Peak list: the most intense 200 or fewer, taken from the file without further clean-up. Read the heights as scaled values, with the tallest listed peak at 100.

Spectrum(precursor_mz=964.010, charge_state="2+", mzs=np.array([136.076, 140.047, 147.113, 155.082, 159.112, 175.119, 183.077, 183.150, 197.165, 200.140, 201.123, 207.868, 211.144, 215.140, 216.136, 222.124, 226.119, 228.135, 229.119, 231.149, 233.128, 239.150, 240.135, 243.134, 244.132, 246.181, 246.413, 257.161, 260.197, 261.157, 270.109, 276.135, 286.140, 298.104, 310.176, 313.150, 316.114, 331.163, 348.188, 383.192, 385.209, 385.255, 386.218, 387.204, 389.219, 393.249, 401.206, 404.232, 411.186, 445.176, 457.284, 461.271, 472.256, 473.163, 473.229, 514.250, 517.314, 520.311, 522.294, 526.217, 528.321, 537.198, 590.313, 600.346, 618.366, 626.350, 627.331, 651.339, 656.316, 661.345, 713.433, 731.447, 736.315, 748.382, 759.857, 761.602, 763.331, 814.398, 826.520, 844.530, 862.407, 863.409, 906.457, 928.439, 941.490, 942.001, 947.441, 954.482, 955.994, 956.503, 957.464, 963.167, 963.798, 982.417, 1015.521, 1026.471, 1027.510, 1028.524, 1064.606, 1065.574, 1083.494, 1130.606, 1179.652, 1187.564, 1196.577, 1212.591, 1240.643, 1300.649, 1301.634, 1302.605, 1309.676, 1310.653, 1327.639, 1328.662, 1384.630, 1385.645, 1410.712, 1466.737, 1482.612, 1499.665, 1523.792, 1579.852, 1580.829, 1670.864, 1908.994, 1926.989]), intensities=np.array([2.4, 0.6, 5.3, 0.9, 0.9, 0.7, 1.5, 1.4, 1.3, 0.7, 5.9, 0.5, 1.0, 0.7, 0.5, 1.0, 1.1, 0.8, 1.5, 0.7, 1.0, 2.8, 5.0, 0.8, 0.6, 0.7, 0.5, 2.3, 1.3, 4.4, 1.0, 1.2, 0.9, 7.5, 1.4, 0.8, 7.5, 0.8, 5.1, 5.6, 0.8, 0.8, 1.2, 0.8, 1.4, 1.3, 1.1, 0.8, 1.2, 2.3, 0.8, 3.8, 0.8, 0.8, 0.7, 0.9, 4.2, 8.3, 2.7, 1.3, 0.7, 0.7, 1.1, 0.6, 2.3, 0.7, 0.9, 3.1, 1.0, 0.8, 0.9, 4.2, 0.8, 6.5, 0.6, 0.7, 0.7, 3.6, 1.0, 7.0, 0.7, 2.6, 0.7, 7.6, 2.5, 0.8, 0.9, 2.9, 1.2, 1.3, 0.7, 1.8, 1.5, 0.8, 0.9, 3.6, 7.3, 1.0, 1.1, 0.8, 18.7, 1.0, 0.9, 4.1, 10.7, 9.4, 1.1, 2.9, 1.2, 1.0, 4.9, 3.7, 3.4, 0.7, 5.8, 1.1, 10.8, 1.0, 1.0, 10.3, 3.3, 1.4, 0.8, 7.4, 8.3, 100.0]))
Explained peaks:
147.113 y1
261.157 y2
348.188 y3
461.271 y4
590.313 y5
661.345 y6
748.382 y7
863.409 y8
1026.471 y9
1083.494 y10
1196.577 y11
1309.676 y12
1410.712 y13
1523.792 y14
1670.864 y15
257.161 b2
404.232 b3
517.314 b4
618.366 b5
731.447 b6
844.530 b7
1064.606 b9
1179.652 b10
1466.737 b13
1579.852 b14
244.132 y2-NH3
331.163 y3-NH3
239.150 b2-H2O
240.135 b2-NH3
386.218 b3-H2O
387.204 b3-NH3
600.346 b5-H2O
713.433 b6-H2O
826.520 b7-H2O
389.219 int QFL
401.206 int SAEL
136.076 immonium Y
Putative peptide: KQFLTLLGYDSAELSNK
Estimated probability: 0.99
Could also be: n/a
Modifications: none | Molecular formula: C87H139N21O28 | Explained intensity: 32% | Backbone bonds with an ion: 15 of 16 | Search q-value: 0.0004 | Protein match: Protein transport protein Sec31A (NEMVEDRAFT_v1g100359, A7S107) | Protein's organism: Nematostella vectensis

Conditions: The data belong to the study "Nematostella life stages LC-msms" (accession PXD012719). Species sampled: Nematostella vectensis. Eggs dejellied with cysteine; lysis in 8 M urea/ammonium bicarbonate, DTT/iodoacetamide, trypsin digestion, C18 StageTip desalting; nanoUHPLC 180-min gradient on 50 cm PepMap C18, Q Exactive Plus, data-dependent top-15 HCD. Digest: trypsin. Note that fragments of known charge are reported as if singly charged.